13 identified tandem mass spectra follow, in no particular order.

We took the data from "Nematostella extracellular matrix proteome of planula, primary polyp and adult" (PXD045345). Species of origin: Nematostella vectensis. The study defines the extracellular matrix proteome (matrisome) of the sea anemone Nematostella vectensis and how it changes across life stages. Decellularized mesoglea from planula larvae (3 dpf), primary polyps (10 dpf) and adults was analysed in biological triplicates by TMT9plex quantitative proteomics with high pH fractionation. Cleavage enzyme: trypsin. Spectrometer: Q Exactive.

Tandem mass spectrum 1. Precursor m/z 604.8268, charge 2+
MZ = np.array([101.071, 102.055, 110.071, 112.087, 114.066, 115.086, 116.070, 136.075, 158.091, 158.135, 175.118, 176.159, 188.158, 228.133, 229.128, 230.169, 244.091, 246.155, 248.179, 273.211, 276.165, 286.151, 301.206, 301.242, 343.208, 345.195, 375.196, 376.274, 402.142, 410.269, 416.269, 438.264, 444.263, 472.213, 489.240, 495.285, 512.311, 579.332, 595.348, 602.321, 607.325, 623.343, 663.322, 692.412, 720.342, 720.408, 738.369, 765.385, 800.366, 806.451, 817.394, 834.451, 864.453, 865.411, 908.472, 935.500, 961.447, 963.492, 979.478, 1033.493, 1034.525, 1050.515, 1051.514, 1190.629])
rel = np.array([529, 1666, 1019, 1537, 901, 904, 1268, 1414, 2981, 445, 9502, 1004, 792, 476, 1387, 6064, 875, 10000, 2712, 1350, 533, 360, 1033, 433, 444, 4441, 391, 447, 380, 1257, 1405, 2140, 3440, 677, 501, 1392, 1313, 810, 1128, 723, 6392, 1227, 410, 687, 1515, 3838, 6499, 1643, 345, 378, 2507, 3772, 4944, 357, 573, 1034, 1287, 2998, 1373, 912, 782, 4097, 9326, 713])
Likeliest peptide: (tmt)-DVYLNEAR
Assignment confidence: 99%
Protein's organism: Nematostella vectensis
Residues the ladder does not order: none
Identified fragments:
mz,ion
102.055,E immonium
112.087,R-NH3 immonium
136.075,Y immonium
158.091,y1-NH3
175.118,y1
228.133,int LN
229.128,y2-NH3
230.169,intact tag
244.091,int NE
246.155,y2
345.195,b1
375.196,y3
416.269,a2
444.263,b2
472.213,y4-NH3
489.240,y4
579.332,a3
602.321,y5
607.325,b3
692.412,a4
720.408,b4
765.385,y6
806.451,a5
834.451,b5
864.453,y7
935.500,a6
963.492,b6
1034.525,b7

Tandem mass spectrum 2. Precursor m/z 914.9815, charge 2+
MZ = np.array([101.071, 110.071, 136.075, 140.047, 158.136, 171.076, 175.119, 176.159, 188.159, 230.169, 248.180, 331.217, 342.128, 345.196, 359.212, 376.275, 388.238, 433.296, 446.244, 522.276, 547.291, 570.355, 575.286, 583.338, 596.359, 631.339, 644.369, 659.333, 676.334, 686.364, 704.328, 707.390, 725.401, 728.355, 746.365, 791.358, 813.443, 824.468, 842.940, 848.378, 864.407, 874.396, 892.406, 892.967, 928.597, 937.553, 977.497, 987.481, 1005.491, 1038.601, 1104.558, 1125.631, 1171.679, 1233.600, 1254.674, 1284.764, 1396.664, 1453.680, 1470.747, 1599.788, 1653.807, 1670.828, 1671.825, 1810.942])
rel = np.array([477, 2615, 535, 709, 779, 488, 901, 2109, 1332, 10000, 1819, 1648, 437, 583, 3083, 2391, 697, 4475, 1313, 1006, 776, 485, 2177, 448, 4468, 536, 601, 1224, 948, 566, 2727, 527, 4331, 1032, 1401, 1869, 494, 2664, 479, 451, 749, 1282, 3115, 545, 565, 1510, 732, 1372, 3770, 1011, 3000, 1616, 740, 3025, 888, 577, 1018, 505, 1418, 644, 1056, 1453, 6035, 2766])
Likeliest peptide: (tmt)-ESEESTLVEYGK(tmt)
Assignment confidence: 99%
Protein's organism: Nematostella vectensis
Residues the ladder does not order: none
Identified fragments:
mz,ion
136.075,Y immonium
230.169,intact tag
331.217,a1
359.212,b1
376.275,y1
433.296,y2
446.244,b2
547.291,a3
575.286,b3
596.359,y3
676.334,a4
704.328,b4
707.390,y4-H2O
725.401,y4
791.358,b5
824.468,y5
864.407,a6
874.396,b6-H2O
892.406,b6
937.553,y6
977.497,a7
987.481,b7-H2O
1005.491,b7
1038.601,y7
1104.558,b8
1125.631,y8
1233.600,b9
1254.674,y9
1396.664,b10
1453.680,b11
1470.747,y11

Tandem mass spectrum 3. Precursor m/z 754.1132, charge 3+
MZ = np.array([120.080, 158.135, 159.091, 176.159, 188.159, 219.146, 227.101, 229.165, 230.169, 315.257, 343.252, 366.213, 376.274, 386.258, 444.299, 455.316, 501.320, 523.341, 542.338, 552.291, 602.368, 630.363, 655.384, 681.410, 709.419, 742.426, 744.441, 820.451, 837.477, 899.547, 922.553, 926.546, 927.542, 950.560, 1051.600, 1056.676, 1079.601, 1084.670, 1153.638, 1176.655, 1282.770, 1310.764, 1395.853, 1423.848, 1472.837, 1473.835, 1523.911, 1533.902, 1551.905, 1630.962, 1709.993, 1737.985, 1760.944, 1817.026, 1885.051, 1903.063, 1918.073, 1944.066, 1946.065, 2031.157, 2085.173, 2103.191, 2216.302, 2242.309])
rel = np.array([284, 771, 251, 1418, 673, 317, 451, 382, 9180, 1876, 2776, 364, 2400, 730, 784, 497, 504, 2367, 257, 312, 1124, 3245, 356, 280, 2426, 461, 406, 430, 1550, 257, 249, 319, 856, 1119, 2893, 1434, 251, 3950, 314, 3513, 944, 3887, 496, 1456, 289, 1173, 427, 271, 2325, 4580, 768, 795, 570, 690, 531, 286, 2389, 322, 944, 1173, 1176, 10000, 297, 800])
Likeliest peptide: (tmt)-ITGEPK(tmt)PEIQWFK(tmt)
Assignment confidence: 99%
Protein's organism: Nematostella vectensis
Residues the ladder does not order: none
Identified fragments:
mz,ion
120.080,F immonium
159.091,W immonium
227.101,int EP
230.169,intact tag
315.257,a1
343.252,b1
376.274,y1
444.299,b2
455.316,int PK(tmt)
501.320,b3
523.341,y2
602.368,a4
630.363,b4
681.410,int EPK(tmt)P
709.419,y3
820.451,y4-NH3
837.477,y4
922.553,int PK(tmt)PEIQ
950.560,y5
1056.676,a6
1079.601,y6
1084.670,b6
1176.655,y7
1282.770,a8
1310.764,b8
1395.853,a9
1423.848,b9
1523.911,a10
1533.902,y8
1551.905,b10
1630.962,y9
1709.993,a11
1737.985,b11
1817.026,y11
1885.051,b12
1918.073,y12

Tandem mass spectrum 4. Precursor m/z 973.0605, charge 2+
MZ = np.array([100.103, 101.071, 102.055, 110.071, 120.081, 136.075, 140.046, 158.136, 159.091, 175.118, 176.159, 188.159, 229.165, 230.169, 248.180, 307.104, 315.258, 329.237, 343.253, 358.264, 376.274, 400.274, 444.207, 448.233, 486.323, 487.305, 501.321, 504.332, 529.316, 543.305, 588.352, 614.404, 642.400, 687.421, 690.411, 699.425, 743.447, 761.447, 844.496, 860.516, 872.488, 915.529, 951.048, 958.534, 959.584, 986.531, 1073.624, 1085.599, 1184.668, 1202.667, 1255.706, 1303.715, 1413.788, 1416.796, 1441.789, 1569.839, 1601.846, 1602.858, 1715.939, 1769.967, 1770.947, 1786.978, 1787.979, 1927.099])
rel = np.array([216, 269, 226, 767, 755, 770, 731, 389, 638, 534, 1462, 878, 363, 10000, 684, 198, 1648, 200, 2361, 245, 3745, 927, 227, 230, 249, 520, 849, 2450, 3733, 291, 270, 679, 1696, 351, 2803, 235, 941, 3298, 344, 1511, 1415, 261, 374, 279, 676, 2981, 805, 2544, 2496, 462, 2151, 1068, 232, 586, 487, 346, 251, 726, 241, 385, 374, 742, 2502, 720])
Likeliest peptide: (tmt)-LGEITENVVAWQK(tmt)
Assignment confidence: 99%
Protein's organism: Nematostella vectensis
Residues the ladder does not order: none
Identified fragments:
mz,ion
101.071,Q immonium
102.055,E immonium
159.091,W immonium
230.169,intact tag
315.258,a1
343.253,b1
358.264,y1-H2O
376.274,y1
400.274,b2
444.207,int TENV
486.323,y2-H2O
487.305,y2-NH3
501.321,a3
504.332,y2
529.316,b3
614.404,a4
642.400,b4
690.411,y3
743.447,b5
761.447,y4
844.496,a6
860.516,y5
872.488,b6
958.534,a7
959.584,y6
986.531,b7
1073.624,y7
1085.599,b8
1184.668,b9
1202.667,y8
1255.706,b10
1303.715,y9
1413.788,a11
1416.796,y10
1441.789,b11
1569.839,b12
1602.858,y12

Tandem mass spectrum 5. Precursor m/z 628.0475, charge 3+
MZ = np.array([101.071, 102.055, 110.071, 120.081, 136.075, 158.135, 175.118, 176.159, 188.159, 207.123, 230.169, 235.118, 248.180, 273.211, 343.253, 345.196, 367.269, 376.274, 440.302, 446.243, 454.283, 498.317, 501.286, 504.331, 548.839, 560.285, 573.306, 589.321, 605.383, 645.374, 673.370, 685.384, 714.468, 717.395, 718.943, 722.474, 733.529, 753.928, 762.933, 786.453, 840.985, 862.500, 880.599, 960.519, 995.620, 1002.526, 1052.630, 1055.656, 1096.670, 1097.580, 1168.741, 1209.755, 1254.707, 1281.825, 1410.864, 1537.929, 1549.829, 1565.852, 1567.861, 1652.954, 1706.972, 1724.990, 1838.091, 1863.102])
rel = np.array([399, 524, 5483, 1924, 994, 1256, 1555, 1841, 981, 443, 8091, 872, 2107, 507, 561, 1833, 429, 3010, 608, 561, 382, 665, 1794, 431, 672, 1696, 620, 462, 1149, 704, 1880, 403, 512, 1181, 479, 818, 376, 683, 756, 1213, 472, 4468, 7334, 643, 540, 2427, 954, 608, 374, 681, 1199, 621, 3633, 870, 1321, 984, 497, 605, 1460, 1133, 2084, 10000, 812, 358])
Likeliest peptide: (tmt)-DTNILTDFK(tmt)K(tmt)
Assignment confidence: 99%
Protein's organism: Nematostella vectensis
Residues the ladder does not order: none
Identified fragments:
mz,ion
120.081,F immonium
230.169,intact tag
345.196,b1
367.269,y2++
376.274,y1
446.243,b2
498.317,y4++
548.839,y5++
560.285,b3
605.383,y6++
645.374,a4
673.370,b4
718.943,y8++
733.529,y2
753.928,b9++
786.453,b5
880.599,y3
995.620,y4
1002.526,b7
1096.670,y5
1209.755,y6
1537.929,y9

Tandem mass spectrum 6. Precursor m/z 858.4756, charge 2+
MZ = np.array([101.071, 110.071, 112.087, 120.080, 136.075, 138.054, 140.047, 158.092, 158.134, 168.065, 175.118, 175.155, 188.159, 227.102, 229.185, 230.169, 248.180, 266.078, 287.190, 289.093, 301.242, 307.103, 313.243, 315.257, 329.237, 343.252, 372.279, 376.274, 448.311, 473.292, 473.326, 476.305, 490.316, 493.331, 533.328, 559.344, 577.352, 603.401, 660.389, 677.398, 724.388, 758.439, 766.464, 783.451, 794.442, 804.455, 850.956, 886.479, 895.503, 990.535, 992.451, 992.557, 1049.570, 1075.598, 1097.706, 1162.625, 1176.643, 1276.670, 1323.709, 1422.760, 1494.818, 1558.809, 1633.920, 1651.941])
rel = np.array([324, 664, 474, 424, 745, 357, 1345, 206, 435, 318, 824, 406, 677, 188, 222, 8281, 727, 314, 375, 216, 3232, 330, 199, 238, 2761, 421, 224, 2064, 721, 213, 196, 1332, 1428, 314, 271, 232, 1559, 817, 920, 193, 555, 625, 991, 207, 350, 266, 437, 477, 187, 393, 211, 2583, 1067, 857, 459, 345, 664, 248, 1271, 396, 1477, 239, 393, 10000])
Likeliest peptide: (tmt)-VFTM(ox)PEYLNK(tmt)
Assignment confidence: 99%
Residues the ladder does not order: none
Identified fragments:
mz,ion
120.080,F immonium
136.075,Y immonium
230.169,intact tag
301.242,a1
329.237,b1
376.274,y1
448.311,a2
473.292,y2-NH3
476.305,b2
490.316,y2
559.344,b3-H2O
577.352,b3
603.401,y3
660.389,b4-CH4SO
724.388,b4
766.464,y4
886.479,b6-CH4SO
895.503,y5
992.557,y6
1075.598,y7-CH4SO
1162.625,b8-CH4SO
1176.643,y8-CH4SO
1276.670,b9-CH4SO
1323.709,y9-CH4SO

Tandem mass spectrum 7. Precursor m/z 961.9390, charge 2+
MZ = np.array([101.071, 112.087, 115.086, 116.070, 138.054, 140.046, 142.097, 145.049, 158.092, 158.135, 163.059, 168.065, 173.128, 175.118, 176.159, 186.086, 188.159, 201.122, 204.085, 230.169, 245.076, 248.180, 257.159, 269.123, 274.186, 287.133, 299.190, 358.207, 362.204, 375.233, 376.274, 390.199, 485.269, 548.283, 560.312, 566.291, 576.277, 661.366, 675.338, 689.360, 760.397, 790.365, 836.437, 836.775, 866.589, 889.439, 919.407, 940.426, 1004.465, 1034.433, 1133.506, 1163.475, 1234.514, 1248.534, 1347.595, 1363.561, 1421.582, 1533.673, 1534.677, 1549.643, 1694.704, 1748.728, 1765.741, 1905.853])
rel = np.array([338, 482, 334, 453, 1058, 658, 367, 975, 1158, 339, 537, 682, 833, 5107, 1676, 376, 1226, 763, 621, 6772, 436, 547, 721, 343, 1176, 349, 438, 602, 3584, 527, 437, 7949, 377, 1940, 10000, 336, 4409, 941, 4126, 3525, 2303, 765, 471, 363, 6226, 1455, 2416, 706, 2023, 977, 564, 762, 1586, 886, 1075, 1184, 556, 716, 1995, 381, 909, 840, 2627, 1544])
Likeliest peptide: (tmt)-C(cam)WLAEDEDDGQTVR
Assignment confidence: 99%
Protein's organism: Nematostella vectensis
Residues the ladder does not order: G10-Q11
Identified fragments:
mz,ion
101.071,Q immonium
112.087,R-NH3 immonium
158.092,y1-NH3
173.128,int TV-CO
175.118,y1
186.086,int GQ
201.122,int TV
230.169,intact tag
245.076,int ED
257.159,y2-NH3
269.123,int GQT-H2O
274.186,y2
287.133,int GQT
358.207,y3-NH3
362.204,a1
375.233,y3
390.199,b1
548.283,a2
560.312,y5
576.277,b2
661.366,a3
675.338,y6
689.360,b3
760.397,b4
790.365,y7
889.439,b5
919.407,y8
1004.465,b6
1034.433,y9
1133.506,b7
1163.475,y10
1234.514,y11
1248.534,b8
1347.595,y12
1363.561,b9
1533.673,y13

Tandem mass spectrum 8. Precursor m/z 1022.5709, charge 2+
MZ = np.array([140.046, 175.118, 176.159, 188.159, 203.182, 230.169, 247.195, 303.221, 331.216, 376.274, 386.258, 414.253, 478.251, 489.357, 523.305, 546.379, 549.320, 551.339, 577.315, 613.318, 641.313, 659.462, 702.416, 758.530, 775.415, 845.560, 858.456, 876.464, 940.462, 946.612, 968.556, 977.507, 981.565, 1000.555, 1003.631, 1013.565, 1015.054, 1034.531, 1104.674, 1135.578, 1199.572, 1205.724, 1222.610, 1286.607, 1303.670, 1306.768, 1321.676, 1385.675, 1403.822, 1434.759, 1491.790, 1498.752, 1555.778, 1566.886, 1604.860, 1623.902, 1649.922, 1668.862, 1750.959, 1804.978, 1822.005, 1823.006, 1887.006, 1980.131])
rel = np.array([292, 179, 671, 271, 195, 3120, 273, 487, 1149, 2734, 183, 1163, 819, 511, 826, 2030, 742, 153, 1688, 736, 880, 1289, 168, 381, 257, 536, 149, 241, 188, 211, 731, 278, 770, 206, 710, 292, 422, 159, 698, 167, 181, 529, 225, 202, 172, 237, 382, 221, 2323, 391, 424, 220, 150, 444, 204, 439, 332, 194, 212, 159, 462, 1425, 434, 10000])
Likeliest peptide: (tmt)-TM(ox)YPTTTGTSVLGIK(tmt)
Assignment confidence: 99%
Protein's organism: Nematostella vectensis
Residues the ladder does not order: none
Identified fragments:
mz,ion
230.169,intact tag
303.221,a1
331.216,b1
376.274,y1
414.253,b2-CH4SO
478.251,b2
489.357,y2
546.379,y3
577.315,b3-CH4SO
613.318,a3
641.313,b3
659.462,y4
702.416,y12++
758.530,y5
775.415,b5-CH4SO
845.560,y6
876.464,b6-CH4SO
940.462,b6
946.612,y7
977.507,b7-CH4SO
1003.631,y8
1013.565,parent-H2O++
1034.531,b8-CH4SO
1104.674,y9
1135.578,b9-CH4SO
1199.572,b9
1205.724,y10
1222.610,b10-CH4SO
1286.607,b10
1306.768,y11
1321.676,b11-CH4SO
1385.675,b11
1403.822,y12
1434.759,b12-CH4SO
1491.790,b13-CH4SO
1498.752,b12
1555.778,b13
1566.886,y13
1604.860,b14-CH4SO
1649.922,y14-CH4SO
1668.862,b14

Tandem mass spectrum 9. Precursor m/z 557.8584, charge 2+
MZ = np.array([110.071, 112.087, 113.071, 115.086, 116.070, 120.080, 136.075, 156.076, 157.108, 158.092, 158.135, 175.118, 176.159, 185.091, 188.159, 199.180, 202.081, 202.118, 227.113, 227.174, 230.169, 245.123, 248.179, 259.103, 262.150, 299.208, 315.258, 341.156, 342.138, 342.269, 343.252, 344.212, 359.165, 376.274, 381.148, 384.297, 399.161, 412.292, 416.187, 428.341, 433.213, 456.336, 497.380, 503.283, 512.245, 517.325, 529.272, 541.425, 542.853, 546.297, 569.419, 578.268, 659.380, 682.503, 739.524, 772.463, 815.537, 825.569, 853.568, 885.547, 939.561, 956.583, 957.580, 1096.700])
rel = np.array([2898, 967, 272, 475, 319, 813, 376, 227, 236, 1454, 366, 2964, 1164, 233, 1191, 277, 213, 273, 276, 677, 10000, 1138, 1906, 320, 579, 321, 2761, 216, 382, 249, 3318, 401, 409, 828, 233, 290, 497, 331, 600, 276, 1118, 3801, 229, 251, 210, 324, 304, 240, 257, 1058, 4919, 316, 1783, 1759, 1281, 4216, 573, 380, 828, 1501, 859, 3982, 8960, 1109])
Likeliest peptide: (tmt)-ILLIGNSR
Assignment confidence: 99%
Protein's organism: Nematostella vectensis
Residues the ladder does not order: none
Identified fragments:
mz,ion
112.087,R-NH3 immonium
157.108,y1-H2O
158.092,y1-NH3
175.118,y1
199.180,int LL-CO
202.081,int NS
227.174,int LL
230.169,intact tag
245.123,y2-NH3
259.103,int GNS
262.150,y2
315.258,a1
343.252,b1
359.165,y3-NH3
416.187,y4-NH3
428.341,a2
433.213,y4
456.336,b2
529.272,y5-NH3
541.425,a3
546.297,y5
569.419,b3
659.380,y6
682.503,b4
739.524,b5
772.463,y7
825.569,a6
853.568,b6

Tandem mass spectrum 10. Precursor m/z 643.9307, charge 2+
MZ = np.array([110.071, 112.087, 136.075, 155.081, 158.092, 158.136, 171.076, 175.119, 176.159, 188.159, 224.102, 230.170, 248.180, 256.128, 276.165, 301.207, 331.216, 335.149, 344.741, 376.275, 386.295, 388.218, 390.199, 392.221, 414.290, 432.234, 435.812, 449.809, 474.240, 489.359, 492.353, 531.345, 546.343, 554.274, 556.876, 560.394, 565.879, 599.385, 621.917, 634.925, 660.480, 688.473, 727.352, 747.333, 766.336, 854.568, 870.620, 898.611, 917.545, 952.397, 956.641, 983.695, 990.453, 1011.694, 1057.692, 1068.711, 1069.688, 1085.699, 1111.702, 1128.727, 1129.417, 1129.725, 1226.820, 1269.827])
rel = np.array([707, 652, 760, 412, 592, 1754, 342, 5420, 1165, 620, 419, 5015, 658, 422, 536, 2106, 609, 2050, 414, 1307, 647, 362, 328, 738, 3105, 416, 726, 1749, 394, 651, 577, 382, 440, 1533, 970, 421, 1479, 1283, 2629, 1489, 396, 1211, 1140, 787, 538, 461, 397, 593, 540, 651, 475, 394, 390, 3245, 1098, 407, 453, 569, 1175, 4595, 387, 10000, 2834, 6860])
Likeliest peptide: (tmt)-TK(tmt)PLITR
Assignment confidence: 95%
Protein's organism: Nematostella vectensis
Residues the ladder does not order: P3-L4
Identified fragments:
mz,ion
112.087,R-NH3 immonium
158.092,y1-NH3
175.119,y1
230.170,intact tag
276.165,y2
331.216,b1
449.809,b4++
556.876,b6++
599.385,y5
634.925,parent-H2O++
660.480,a2
688.473,b2
870.620,a4
898.611,b4
956.641,y6
983.695,a5
1011.694,b5

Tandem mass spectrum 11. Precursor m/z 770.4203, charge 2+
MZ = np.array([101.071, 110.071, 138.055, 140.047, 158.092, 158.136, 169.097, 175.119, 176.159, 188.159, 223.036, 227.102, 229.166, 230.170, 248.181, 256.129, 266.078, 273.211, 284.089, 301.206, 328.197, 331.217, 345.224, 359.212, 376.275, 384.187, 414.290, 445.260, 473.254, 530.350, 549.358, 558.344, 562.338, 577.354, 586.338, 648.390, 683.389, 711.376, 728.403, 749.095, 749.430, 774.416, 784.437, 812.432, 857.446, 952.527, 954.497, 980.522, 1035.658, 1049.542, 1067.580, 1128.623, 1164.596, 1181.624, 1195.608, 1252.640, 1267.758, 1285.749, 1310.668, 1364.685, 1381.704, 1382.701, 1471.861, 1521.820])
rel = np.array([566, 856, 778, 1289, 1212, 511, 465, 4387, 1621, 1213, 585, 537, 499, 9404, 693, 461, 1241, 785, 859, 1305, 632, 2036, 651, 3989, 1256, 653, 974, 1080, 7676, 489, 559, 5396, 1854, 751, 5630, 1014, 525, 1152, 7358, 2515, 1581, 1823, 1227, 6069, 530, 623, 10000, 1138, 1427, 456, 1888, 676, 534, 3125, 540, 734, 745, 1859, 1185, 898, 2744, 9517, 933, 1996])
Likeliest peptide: (tmt)-ENLPEPASQGLR
Assignment confidence: 99%
Protein's organism: Nematostella vectensis
Residues the ladder does not order: P6-A7, S8-Q9
Identified fragments:
mz,ion
101.071,Q immonium
158.092,y1-NH3
169.097,int PA
175.119,y1
227.102,int PE
230.170,intact tag
256.129,int PAS
328.197,y3-NH3
331.217,a1
345.224,y3
359.212,b1
384.187,int PASQ
445.260,a2
473.254,b2
558.344,a3
586.338,b3
683.389,b4
711.376,y7-NH3
728.403,y7
784.437,a5
812.432,b5
857.446,y8
952.527,a7
954.497,y9
980.522,b7
1049.542,b8-H2O
1067.580,y10
1164.596,y11-NH3
1181.624,y11
1195.608,b9
1252.640,b10

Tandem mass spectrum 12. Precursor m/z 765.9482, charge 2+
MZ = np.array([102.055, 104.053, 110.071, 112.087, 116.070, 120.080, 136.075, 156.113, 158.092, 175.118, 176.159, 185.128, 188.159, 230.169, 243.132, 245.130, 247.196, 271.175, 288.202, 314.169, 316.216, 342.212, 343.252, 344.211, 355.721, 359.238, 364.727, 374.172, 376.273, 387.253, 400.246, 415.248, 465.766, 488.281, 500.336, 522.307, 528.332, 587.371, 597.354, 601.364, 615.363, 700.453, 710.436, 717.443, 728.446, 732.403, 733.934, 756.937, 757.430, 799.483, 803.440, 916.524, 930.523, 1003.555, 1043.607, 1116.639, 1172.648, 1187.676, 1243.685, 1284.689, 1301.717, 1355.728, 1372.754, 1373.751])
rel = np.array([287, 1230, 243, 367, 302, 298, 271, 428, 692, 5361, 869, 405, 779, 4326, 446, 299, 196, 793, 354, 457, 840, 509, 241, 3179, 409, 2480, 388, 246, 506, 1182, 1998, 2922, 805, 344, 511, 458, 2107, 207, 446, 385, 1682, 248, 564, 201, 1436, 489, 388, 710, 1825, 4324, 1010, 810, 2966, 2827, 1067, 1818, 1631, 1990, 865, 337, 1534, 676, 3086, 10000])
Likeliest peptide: (tmt)-NALSLAMLEAIR
Assignment confidence: 99%
Protein's organism: Nematostella vectensis
Residues the ladder does not order: none
Identified fragments:
mz,ion
102.055,E immonium
104.053,M immonium
112.087,R-NH3 immonium
158.092,y1-NH3
175.118,y1
185.128,int AL
230.169,intact tag
243.132,int LE
245.130,int ML
271.175,y2-NH3
288.202,y2
314.169,int LEA
316.216,a1
342.212,y3-NH3
344.211,b1
359.238,y3
374.172,int MLE
387.253,a2
415.248,b2
488.281,y4
500.336,a3
528.332,b3
587.371,a4
597.354,b4-H2O
601.364,y5
615.363,b4
700.453,a5
710.436,b5-H2O
728.446,b5
732.403,y6
756.937,parent-H2O++
757.430,parent-NH3++
799.483,b6
803.440,y7
916.524,y8
930.523,b7
1003.555,y9
1043.607,b8
1116.639,y10
1172.648,b9
1187.676,y11
1243.685,b10

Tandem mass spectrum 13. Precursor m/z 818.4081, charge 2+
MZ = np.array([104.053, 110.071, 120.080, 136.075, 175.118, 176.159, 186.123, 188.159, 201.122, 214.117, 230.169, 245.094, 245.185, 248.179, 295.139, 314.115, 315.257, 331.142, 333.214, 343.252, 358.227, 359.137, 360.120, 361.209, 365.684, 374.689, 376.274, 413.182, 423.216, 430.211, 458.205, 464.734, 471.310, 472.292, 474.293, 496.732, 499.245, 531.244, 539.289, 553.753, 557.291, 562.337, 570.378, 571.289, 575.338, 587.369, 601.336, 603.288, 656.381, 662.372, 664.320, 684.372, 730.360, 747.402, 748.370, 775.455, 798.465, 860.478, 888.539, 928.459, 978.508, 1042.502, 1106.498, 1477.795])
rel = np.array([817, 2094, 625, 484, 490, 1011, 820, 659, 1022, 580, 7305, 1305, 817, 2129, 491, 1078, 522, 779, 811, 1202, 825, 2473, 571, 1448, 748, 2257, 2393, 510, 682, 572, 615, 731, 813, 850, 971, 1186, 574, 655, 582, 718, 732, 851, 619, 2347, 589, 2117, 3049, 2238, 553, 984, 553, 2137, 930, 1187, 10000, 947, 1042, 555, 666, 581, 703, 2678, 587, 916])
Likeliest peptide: (tmt)-IEEM(ox)PM(ox)NVADLI
Assignment confidence: 99%
Protein's organism: Nematostella vectensis
Residues the ladder does not order: P5-N7, V8-D10
Identified fragments:
mz,ion
104.053,M immonium
230.169,intact tag
245.185,y2
315.257,a1
343.252,b1
359.137,int PM(ox)N
458.205,int PM(ox)NV
472.292,b2
601.336,b3
684.372,b4-CH4SO
730.360,b4-H2O
748.370,b4
928.459,b6-CH4SO
1042.502,b7-CH4SO
1106.498,b7